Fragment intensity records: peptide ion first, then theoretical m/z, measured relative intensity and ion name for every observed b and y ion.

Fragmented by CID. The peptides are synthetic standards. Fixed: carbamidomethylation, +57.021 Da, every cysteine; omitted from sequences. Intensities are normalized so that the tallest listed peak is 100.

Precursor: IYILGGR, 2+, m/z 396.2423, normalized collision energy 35
<pre>
[175.119,1] (y1)
[201.627,1] (y4++)
[232.140,1] (y2)
[258.169,2] (y5++)
[277.155,68] (b2)
[289.162,27] (y3)
[339.700,1] (y6++)
[390.239,1] (b3)
[402.246,31] (y4)
[503.323,14] (b4)
[515.330,100] (y5)
[560.344,1] (b5)
[617.366,1] (b6)
[678.393,6] (y6)
</pre>

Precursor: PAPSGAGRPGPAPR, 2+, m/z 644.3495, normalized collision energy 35
<pre>
[266.150,1] (b3)
[272.172,7] (y2)
[343.209,1] (y3)
[353.182,2] (b4)
[375.722,1] (y7++)
[396.212,1] (b9++)
[404.233,2] (y8++)
[410.203,1] (b5)
[424.722,2] (b10++)
[439.751,1] (y9++)
[440.262,7] (y4)
[468.262,5] (y10++)
[473.249,2] (b11++)
[481.241,5] (b6)
[497.283,2] (y5)
[508.767,1] (b12++)
[511.778,1] (y11++)
[538.262,2] (b7)
[557.294,2] (b13++)
[560.305,100] (y12++)
[594.336,76] (y6)
[595.823,37] (y13++)
[694.363,32] (b8)
[750.437,1] (y7)
[791.416,6] (b9)
[807.458,3] (y8)
[848.437,15] (b10)
[878.495,1] (y9)
[935.517,1] (y10)
[945.490,1] (b11)
[1016.527,9] (b12)
[1022.549,1] (y11)
[1113.580,7] (b13)
[1119.602,3] (y12)
[1190.639,1] (y13)
</pre>

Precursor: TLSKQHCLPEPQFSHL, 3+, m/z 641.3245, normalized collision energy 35
<pre>
[215.139,12] (b2)
[252.134,2] (y4++)
[269.161,4] (y2)
[302.171,4] (b3)
[316.164,3] (y5++)
[348.195,3] (b6++)
[356.193,9] (y3)
[364.690,13] (y6++)
[428.211,24] (b7++)
[429.211,4] (y7++)
[430.266,5] (b4)
[477.738,49] (y8++)
[484.753,41] (b8++)
[503.261,10] (y4)
[533.279,9] (b9++)
[534.280,10] (y9++)
[558.325,11] (b5)
[597.800,79] (b10++)
[614.295,35] (y10++)
[631.320,4] (y5)
[646.327,2] (b11++)
[682.824,5] (y11++)
[695.383,16] (b6)
[710.356,14] (b12++)
[728.373,78] (y6)
[783.890,9] (b13++)
[810.901,10] (y13++)
[827.406,17] (b14++)
[854.417,100] (y14++)
[855.414,31] (b7)
[857.415,10] (y7)
[895.936,13] (b15++)
[910.959,6] (y15++)
[954.468,99] (y8)
[968.498,40] (b8)
[1065.551,3] (b9)
[1067.552,6] (y9)
[1194.594,5] (b10)
[1227.583,2] (y10)
[1492.700,1] (y12)
</pre>

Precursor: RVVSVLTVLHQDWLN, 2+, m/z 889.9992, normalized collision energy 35
<pre>
[355.245,3] (b3)
[378.242,3] (b7++)
[427.777,2] (b8++)
[432.224,2] (y3)
[442.277,3] (b4)
[463.230,1] (y7++)
[541.346,1] (b5)
[547.251,2] (y4)
[552.848,3] (b10++)
[563.288,2] (y9++)
[616.877,15] (b11++)
[654.430,17] (b6)
[669.364,4] (y11++)
[674.391,37] (b12++)
[675.310,27] (y5)
[712.880,2] (y12++)
[755.477,32] (b7)
[762.414,4] (y13++)
[767.430,69] (b13++)
[812.369,23] (y6)
[823.972,100] (b14++)
[854.546,56] (b8)
[925.453,17] (y7)
[967.630,47] (b9)
[1024.521,1] (y8)
[1104.689,28] (b10)
[1125.569,5] (y9)
[1232.747,9] (b11)
[1238.653,6] (y10)
[1347.774,9] (b12)
[1424.753,2] (y12)
[1622.890,1] (y14)
</pre>

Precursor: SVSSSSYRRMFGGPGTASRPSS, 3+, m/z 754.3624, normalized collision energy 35
<pre>
[267.138,1] (y5++)
[274.140,3] (b3)
[290.135,10] (y3)
[353.180,1] (y7++)
[361.172,1] (b4)
[430.217,6] (y9++)
[446.236,3] (y4)
[448.204,2] (b5)
[458.728,2] (y10++)
[487.239,5] (y11++)
[505.754,16] (b9++)
[533.268,12] (y5)
[535.236,1] (b6)
[560.773,2] (y12++)
[571.275,6] (b10++)
[604.305,16] (y6)
[626.293,4] (y13++)
[644.809,8] (b11++)
[673.320,14] (b12++)
[698.299,11] (b7)
[701.830,100] (b13++)
[704.344,30] (y14++)
[705.353,26] (y7)
[750.357,1] (b14++)
[762.374,11] (y8)
[778.867,9] (b15++)
[782.394,3] (y15++)
[829.391,14] (b16++)
[854.400,12] (b8)
[859.427,29] (y9)
[863.926,7] (y16++)
[864.910,20] (b17++)
[907.442,10] (y17++)
[908.426,38] (b18++)
[916.448,30] (y10)
[950.958,5] (y18++)
[973.470,28] (y11)
[986.476,67] (b19++)
[994.474,8] (y19++)
[1010.501,3] (b9)
[1037.990,4] (y20++)
[1078.519,3] (b21++)
[1087.524,1] (y21++)
[1120.538,10] (y12)
[1141.542,1] (b10)
[1251.579,7] (y13)
[1288.610,1] (b11)
[1345.632,1] (b12)
[1402.653,1] (b13)
[1407.680,1] (y14)
[1726.844,1] (y16)
[1815.844,1] (b18)
</pre>